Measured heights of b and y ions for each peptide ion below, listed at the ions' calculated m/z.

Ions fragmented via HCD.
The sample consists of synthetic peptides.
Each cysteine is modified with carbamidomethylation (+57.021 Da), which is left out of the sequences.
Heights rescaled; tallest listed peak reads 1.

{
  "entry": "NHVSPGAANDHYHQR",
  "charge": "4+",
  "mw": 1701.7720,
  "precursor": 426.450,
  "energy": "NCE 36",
  "data": [[175.119, 0.30, "y1"], [219.608, 0.02, "b4(2+)"], [220.622, 0.02, "y3(2+)"], [252.109, 1.00, "b2"], [268.135, 0.05, "b5(2+)"], [303.178, 0.30, "y2"], [332.164, 0.01, "b7(2+)"], [351.178, 0.68, "b3"], [370.683, 0.35, "y5(2+)"], [428.196, 0.10, "y6(2+)"], [438.210, 0.75, "b4"], [440.236, 0.65, "y3"], [485.218, 0.14, "y7(2+)"], [520.736, 0.20, "y8(2+)"], [556.255, 0.08, "y9(2+)"], [584.766, 0.11, "y10(2+)"], [592.284, 0.20, "b6"], [603.300, 0.74, "y4"], [633.292, 0.02, "y11(2+)"], [663.321, 0.05, "b7"], [740.359, 0.29, "y5"], [855.386, 0.10, "y6"], [969.429, 0.08, "y7"], [1040.466, 0.03, "y8"]]
}

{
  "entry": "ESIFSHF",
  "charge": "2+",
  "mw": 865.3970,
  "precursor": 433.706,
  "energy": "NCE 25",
  "data": [[166.086, 0.12, "y1"], [217.082, 0.06, "b2"], [269.126, 0.05, "y4(2+)"], [303.145, 0.22, "y2"], [325.668, 0.13, "y5(2+)"], [390.177, 0.55, "y3"], [537.246, 1.00, "y4"], [650.330, 0.20, "y5"], [737.362, 0.06, "y6"]]
}

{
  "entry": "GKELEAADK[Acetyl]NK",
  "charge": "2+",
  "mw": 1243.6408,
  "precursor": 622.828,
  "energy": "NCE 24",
  "data": [[147.113, 0.09, "y1"], [186.124, 0.90, "b2"], [261.156, 0.14, "y2"], [315.166, 0.43, "b3"], [428.250, 0.40, "b4"], [431.261, 0.32, "y3"], [546.288, 0.28, "y4"], [557.293, 0.41, "b5"], [594.317, 0.08, "y10(2+)"], [617.325, 0.51, "y5"], [628.330, 0.25, "b6"], [688.362, 0.92, "y6"], [699.367, 0.20, "b7"], [814.394, 0.25, "b8"], [817.405, 0.88, "y7"], [930.489, 0.74, "y8"], [984.500, 0.09, "b9"], [1059.532, 1.00, "y9"], [1098.543, 0.11, "b10"]]
}

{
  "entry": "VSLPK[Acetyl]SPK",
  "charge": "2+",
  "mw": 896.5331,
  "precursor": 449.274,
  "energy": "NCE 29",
  "data": [[147.113, 0.02, "y1"], [187.108, 0.16, "b2"], [244.166, 0.05, "y2"], [299.682, 0.25, "y5(2+)"], [331.198, 0.10, "y3"], [356.224, 0.13, "y6(2+)"], [501.303, 0.05, "y4"], [598.356, 1.00, "y5"], [711.440, 0.21, "y6"], [798.472, 0.30, "y7"]]
}

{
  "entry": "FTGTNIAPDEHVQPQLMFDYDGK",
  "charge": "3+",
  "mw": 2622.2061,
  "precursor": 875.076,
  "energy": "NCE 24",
  "data": [[147.113, 0.05, "y1"], [204.134, 0.07, "y2"], [249.123, 0.21, "b2"], [306.145, 0.04, "b3"], [407.193, 0.05, "b4"], [482.225, 0.05, "y4"], [521.235, 0.07, "b5"], [592.273, 0.04, "b11(2+)"], [597.251, 0.07, "y5"], [607.282, 0.11, "y10(2+)"], [634.320, 0.16, "b6"], [705.357, 0.07, "b7"], [705.836, 0.04, "b13(2+)"], [744.320, 0.07, "y6"], [789.375, 0.04, "y13(2+)"], [853.896, 0.12, "y14(2+)"], [959.936, 0.67, "y16(2+)"], [988.444, 0.04, "y8"], [995.454, 1.00, "y17(2+)"], [1051.996, 0.25, "y18(2+)"], [1109.018, 0.21, "y19(2+)"], [1159.542, 0.07, "y20(2+)"], [1188.052, 0.33, "y21(2+)"], [1213.556, 0.19, "y10"], [1238.576, 0.04, "y22(2+)"], [1239.057, 0.04, "b22(2+)"], [1341.614, 0.05, "y11"]]
}

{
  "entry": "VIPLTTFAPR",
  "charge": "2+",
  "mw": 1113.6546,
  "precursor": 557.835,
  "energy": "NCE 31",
  "data": [[213.160, 0.13, "b2"], [272.172, 0.04, "y2"], [310.213, 0.01, "b3"], [343.209, 0.07, "y3"], [451.758, 0.77, "y8(2+)"], [490.277, 0.15, "y4"], [508.300, 0.02, "y9(2+)"], [591.325, 0.24, "y5"], [692.373, 1.00, "y6"], [805.457, 0.25, "y7"], [902.509, 0.90, "y8"]]
}

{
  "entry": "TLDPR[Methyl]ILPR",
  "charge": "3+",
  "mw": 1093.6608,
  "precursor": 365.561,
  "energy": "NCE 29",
  "data": [[175.119, 0.01, "y1"], [215.139, 0.03, "b2"], [330.166, 0.01, "b3"], [383.258, 1.00, "y6(2+)"], [498.340, 0.03, "y4"]]
}

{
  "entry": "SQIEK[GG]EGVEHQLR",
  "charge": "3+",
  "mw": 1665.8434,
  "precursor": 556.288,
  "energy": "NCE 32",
  "data": [[175.119, 0.15, "y1"], [216.098, 1.00, "b2"], [277.164, 0.11, "y4(2+)"], [288.203, 0.10, "y2"], [329.182, 0.08, "b3"], [341.685, 0.04, "y5(2+)"], [391.219, 0.02, "y6(2+)"], [416.262, 0.19, "y3"], [419.730, 0.10, "y7(2+)"], [458.225, 0.03, "b4"], [484.251, 0.10, "y8(2+)"], [553.320, 0.36, "y4"], [605.320, 0.51, "y9(2+)"], [669.842, 0.60, "y10(2+)"], [682.363, 0.39, "y5"], [690.331, 0.02, "b11(2+)"], [726.384, 0.96, "y11(2+)"], [781.432, 0.08, "y6"], [838.453, 0.46, "y7"], [967.496, 0.38, "y8"], [1209.633, 0.06, "y9"]]
}

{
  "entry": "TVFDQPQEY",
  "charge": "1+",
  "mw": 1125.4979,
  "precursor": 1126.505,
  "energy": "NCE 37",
  "data": [[182.081, 0.59, "y1"], [201.123, 1.00, "b2"], [311.124, 0.05, "y2"], [348.192, 0.14, "b3"], [439.182, 0.16, "y3"], [463.219, 0.15, "b4"], [536.235, 0.47, "y4"], [591.277, 0.03, "b5"], [688.330, 0.02, "b6"]]
}

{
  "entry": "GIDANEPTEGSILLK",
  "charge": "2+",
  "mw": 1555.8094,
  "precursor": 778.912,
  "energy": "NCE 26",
  "data": [[147.113, 0.05, "y1"], [171.113, 0.07, "b2"], [260.197, 0.05, "y2"], [286.140, 0.19, "b3"], [357.177, 0.06, "b4"], [373.281, 0.06, "y3"], [471.220, 0.04, "b5"], [479.284, 0.06, "y9(2+)"], [486.365, 0.02, "y4"], [573.397, 0.01, "y5"], [600.262, 0.13, "b6"], [600.827, 0.01, "y11(2+)"], [630.419, 0.09, "y6"], [636.346, 0.01, "y12(2+)"], [693.859, 0.01, "y13(2+)"], [759.461, 0.03, "y7"], [860.509, 0.04, "y8"], [957.562, 1.00, "y9"], [1086.604, 0.18, "y10"], [1200.647, 0.18, "y11"], [1271.684, 0.04, "y12"], [1386.711, 0.06, "y13"]]
}

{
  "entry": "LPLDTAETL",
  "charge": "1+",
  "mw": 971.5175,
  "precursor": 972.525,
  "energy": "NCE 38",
  "data": [[132.102, 0.06, "y1"], [211.144, 1.00, "b2"], [233.150, 0.10, "y2"], [324.228, 0.10, "b3"], [439.255, 0.31, "b4"], [540.303, 0.10, "b5"], [611.340, 0.04, "b6"], [740.383, 0.02, "b7"]]
}

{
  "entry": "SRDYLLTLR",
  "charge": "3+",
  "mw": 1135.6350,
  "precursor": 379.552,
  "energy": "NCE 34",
  "data": [[175.119, 0.56, "y1"], [244.140, 0.08, "b2"], [288.203, 0.23, "y2"], [359.167, 0.99, "b3"], [389.251, 1.00, "y3"], [502.335, 0.68, "y4"], [522.231, 0.86, "b4"], [615.419, 0.03, "y5"], [635.315, 0.44, "b5"], [748.399, 0.03, "b6"]]
}

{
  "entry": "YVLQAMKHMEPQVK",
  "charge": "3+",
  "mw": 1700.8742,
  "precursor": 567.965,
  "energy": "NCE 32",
  "data": [[147.113, 0.13, "y1"], [236.150, 0.12, "y4(2+)"], [246.181, 0.10, "y2"], [263.139, 0.38, "b2"], [376.223, 0.02, "b3"], [434.721, 0.08, "y7(2+)"], [471.293, 0.37, "y4"], [498.768, 0.03, "y8(2+)"], [564.289, 0.04, "y9(2+)"], [599.807, 0.31, "y10(2+)"], [663.836, 0.18, "y11(2+)"], [664.828, 0.04, "b11(2+)"], [720.379, 1.00, "y12(2+)"], [728.857, 0.03, "b12(2+)"], [731.376, 0.13, "y6"], [769.913, 0.16, "y13(2+)"], [868.435, 0.27, "y7"], [996.530, 0.09, "y8"], [1127.570, 0.04, "y9"], [1198.607, 0.09, "y10"]]
}

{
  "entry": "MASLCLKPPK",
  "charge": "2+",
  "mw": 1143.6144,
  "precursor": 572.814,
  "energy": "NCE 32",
  "data": [[147.113, 0.13, "y1"], [203.085, 0.27, "b2"], [244.166, 0.19, "y2"], [290.117, 0.19, "b3"], [341.218, 1.00, "y3"], [371.718, 0.09, "y6(2+)"], [403.201, 0.03, "b4"], [428.260, 0.08, "y7(2+)"], [469.313, 0.13, "y4"], [471.776, 0.23, "y8(2+)"], [507.294, 0.16, "y9(2+)"], [563.232, 0.02, "b5"], [582.397, 0.12, "y5"], [676.316, 0.03, "b6"], [742.428, 0.36, "y6"], [804.411, 0.03, "b7"], [855.512, 0.11, "y7"], [901.463, 0.04, "b8"], [942.544, 0.27, "y8"], [1013.581, 0.12, "y9"]]
}